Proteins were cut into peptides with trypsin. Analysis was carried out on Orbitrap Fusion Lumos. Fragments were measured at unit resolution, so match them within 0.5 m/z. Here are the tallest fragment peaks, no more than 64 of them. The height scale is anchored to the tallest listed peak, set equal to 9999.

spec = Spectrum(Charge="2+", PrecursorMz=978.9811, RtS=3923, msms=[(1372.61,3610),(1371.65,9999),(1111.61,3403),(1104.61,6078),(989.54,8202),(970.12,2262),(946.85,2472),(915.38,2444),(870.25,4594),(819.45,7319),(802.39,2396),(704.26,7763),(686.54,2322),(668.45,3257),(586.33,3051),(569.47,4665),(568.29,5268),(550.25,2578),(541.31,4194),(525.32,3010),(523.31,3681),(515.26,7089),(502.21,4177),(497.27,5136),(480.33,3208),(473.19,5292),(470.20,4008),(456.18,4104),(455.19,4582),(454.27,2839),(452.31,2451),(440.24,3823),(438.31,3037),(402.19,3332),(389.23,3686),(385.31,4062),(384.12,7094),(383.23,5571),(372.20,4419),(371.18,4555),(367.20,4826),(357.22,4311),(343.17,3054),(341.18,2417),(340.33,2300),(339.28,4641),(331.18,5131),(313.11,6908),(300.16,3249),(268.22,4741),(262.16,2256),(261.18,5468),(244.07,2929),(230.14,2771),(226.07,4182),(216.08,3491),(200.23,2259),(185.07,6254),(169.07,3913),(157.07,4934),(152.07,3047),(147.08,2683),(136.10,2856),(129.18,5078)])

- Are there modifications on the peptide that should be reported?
  No, none.

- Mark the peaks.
  y1: 147.08
y2: 261.18
y3: 389.23
y4: 502.21
y6: 704.26
y7: 819.45
y9: 989.54
y10: 1104.61
y13: 1371.65
y13++: 686.54
b2: 185.07
b3: 300.16
b5: 515.26
b6: 586.33
y2-NH3: 244.07
y3-H2O: 371.18
y7-NH3: 802.39
y8-NH3: 915.38
b5-H2O: 497.27
b6-H2O: 568.29
a2: 157.07
prec-H2O++: 970.12
y13 isotope: 1372.61

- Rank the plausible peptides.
  ALDNTAPAVDGIDSDLQNK, confident, 99%

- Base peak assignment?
  mz=1371.65; ion=y13; description=the last 13 residues (PAVDGIDSDLQNK), charge 1+